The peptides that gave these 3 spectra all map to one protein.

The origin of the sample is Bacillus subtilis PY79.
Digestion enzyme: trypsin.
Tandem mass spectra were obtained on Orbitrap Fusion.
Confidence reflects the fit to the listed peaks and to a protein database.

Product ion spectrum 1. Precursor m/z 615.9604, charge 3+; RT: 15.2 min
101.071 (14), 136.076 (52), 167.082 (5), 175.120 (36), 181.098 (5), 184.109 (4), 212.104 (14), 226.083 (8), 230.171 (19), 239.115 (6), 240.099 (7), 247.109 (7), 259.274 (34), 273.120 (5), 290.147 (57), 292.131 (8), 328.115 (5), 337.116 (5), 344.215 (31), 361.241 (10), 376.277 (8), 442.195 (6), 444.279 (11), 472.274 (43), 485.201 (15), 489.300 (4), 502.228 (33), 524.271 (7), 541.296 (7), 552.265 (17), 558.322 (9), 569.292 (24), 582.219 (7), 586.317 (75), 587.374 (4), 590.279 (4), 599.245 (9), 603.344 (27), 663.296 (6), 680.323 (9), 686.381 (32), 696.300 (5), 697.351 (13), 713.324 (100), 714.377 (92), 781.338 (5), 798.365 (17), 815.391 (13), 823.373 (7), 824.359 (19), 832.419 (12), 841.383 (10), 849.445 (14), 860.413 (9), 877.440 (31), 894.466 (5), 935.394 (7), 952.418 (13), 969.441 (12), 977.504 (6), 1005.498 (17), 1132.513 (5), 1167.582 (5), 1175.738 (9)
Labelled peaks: 175.120: y1 +R, 290.147: y2 +D, 502.228: y4 +PD, 713.324: y6 +PN, 841.383: y7 +Q, 969.441: y8 +Q, 1132.513: y9 +Y, 344.215: b1 +[+229.1629]-N, 472.274: b2 +Q, 586.317: b3 +N, 714.377: b4 +Q, 877.440: b5 +Y, 1005.498: b6 +Q, 273.120: y2-NH3, 485.201: y4-NH3, 599.245: y5-NH3, 696.300: y6-NH3, 823.373: y7-H2O, 824.359: y7-NH3, 952.418: y8-NH3, 569.292: b3-NH3, 697.351: b4-NH3, 860.413: b5-NH3, 444.279: a2, 558.322: a3, 686.381: a4, 849.445: a5, 977.504: a6, 184.109: int PN-CO, 212.104: int PN, 292.131: int QY, 328.115: int PDD, 101.071: imm(Q), 136.076: imm(Y), 230.171: intact tag
Peptide: [+229.1629]-NQNQYQQPNPDDR, probability 0.99

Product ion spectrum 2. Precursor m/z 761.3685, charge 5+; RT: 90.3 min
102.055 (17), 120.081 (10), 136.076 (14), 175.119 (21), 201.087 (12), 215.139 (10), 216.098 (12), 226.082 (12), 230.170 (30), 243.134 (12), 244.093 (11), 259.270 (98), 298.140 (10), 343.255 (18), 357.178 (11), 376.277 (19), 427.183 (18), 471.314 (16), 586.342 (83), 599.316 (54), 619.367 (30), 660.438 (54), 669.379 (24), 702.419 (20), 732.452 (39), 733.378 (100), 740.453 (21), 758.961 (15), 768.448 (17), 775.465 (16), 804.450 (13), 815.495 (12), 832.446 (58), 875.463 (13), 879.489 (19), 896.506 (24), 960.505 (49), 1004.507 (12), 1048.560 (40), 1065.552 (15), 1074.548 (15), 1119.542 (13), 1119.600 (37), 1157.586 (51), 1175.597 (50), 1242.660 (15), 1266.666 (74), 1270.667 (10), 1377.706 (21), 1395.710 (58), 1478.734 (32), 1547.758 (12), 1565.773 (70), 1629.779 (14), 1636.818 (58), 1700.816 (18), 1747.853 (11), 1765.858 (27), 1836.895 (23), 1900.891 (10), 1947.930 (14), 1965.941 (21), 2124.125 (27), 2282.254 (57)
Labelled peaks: 175.119: y1 +R, 660.438: y3 +K[+229.1629]Q, 775.465: y4 +D, 1048.560: y7 +SGE, 1119.600: y8 +A, 1266.666: y9 +F, 1395.710: y10 +E, 1629.779: y12 +SM[+15.9949], 1700.816: y13 +A, 1900.891: y15 +AE, 343.255: b1 +[+229.1629]-L, 471.314: b2 +Q, 586.342: b3 +D, 733.378: b4 +M[+15.9949], 832.446: b5 +V, 960.505: b6 +Q, 1074.548: b7 +N, 1175.597: b8 +T, 1377.706: y10-H2O, 1565.773: y12-CH4SO, 1636.818: y13-CH4SO, 1765.858: y14-CH4SO, 1836.895: y15-CH4SO, 1965.941: y16-CH4SO, 669.379: b4-CH4SO, 768.448: b5-CH4SO, 896.506: b6-CH4SO, 1157.586: b8-H2O, 1270.667: b9-H2O, 804.450: a5, 201.087: int EA, 215.139: int TI, 216.098: int NT, 243.134: int IE, 244.093: int QD, 357.178: int IEN, 102.055: imm(E), 120.081: imm(F), 230.170: intact tag
Peptide: [+229.1629]-LQDM[+15.9949]VQNTIENIEEAEASM[+15.9949]EFASGEDK[+229.1629]QR, probability 0.99

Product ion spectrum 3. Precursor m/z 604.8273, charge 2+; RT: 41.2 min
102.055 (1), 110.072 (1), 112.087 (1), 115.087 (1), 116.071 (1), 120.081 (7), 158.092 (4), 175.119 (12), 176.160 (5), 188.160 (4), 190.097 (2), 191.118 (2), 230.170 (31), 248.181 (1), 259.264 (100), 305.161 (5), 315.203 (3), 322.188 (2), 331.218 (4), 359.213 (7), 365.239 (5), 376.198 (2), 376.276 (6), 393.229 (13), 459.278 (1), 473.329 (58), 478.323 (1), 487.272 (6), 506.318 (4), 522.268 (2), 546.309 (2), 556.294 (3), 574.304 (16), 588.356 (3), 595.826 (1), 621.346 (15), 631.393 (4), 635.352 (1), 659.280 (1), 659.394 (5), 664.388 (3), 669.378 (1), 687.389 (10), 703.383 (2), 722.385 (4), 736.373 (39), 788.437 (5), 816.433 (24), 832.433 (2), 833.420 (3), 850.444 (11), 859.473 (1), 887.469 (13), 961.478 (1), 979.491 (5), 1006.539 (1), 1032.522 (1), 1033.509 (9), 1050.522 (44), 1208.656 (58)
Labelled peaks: 175.119: y1 +R, 322.188: y2 +F, 393.229: y3 +A, 522.268: y4 +E, 635.352: y5 +I, 722.385: y6 +S, 850.444: y7 +Q, 359.213: b1 +[+229.1629]-E, 487.272: b2 +Q, 574.304: b3 +S, 687.389: b4 +I, 816.433: b5 +E, 887.469: b6 +A, 158.092: y1-NH3, 305.161: y2-NH3, 376.198: y3-NH3, 832.433: y7-H2O, 833.420: y7-NH3, 556.294: b3-H2O, 669.378: b4-H2O, 331.218: a1, 459.278: a2, 546.309: a3, 659.394: a4, 788.437: a5, 859.473: a6, 595.826: prec-H2O(2+), 1208.656: prec, 102.055: imm(E), 112.087: imm(R-NH3), 120.081: imm(F), 230.170: intact tag
Peptide: [+229.1629]-EQSIEAFR, probability 0.99

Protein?
Small, acid-soluble spore protein Tlp (tlp, Q45060).

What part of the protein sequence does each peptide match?
NQNQYQQPNPDDR (4-16), LQDMVQNTIENIEEAEASMEFASGEDKQR (23-51), EQSIEAFR (60-67).

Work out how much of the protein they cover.
60%, that is 50 of 83 residues.